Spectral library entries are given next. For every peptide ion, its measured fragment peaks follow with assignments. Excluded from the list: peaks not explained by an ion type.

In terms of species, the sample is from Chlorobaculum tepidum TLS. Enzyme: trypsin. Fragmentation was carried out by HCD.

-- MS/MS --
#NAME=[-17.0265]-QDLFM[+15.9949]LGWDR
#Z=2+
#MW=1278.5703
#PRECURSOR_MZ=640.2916
mass=273.118, height=5 y2-NH3
mass=290.146, height=10 y2
mass=295.111, height=11 int. FM[+15.9949]
mass=312.156, height=8 a3
mass=340.150, height=19 b3
mass=459.224, height=23 a4
mass=476.226, height=14 y3
mass=487.219, height=52 b4
mass=527.259, height=6 y8²⁺
mass=533.247, height=100 y4
mass=608.293, height=18 p-CH4SO²⁺
mass=634.253, height=16 b5
mass=646.331, height=90 y5
mass=729.368, height=39 y6-CH4SO
mass=793.366, height=37 y6
mass=876.433, height=12 y7-CH4SO
mass=940.432, height=11 y7
Estimated confidence: confident, 99%

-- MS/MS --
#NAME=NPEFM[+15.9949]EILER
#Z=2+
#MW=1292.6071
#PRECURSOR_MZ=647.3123
mass=184.108, height=11 a2
mass=195.076, height=32 b2-NH3
mass=212.103, height=28 b2
mass=304.162, height=21 y2
mass=324.119, height=25 b3-NH3
mass=341.145, height=20 b3
mass=374.171, height=7 int. PEF
mass=417.246, height=35 y3
mass=530.330, height=27 y4
mass=558.290, height=16 y9-CH4SO²⁺
mass=590.289, height=38 y9²⁺
mass=641.365, height=8 y5-H2O
mass=659.372, height=46 y5
mass=742.409, height=47 y6-CH4SO
mass=806.407, height=31 y6
mass=889.477, height=100 y7-CH4SO
mass=953.476, height=59 y7
mass=1018.520, height=41 y8-CH4SO
mass=1064.505, height=10 y8-H2O
mass=1082.517, height=24 y8
Estimated confidence: confident, 99%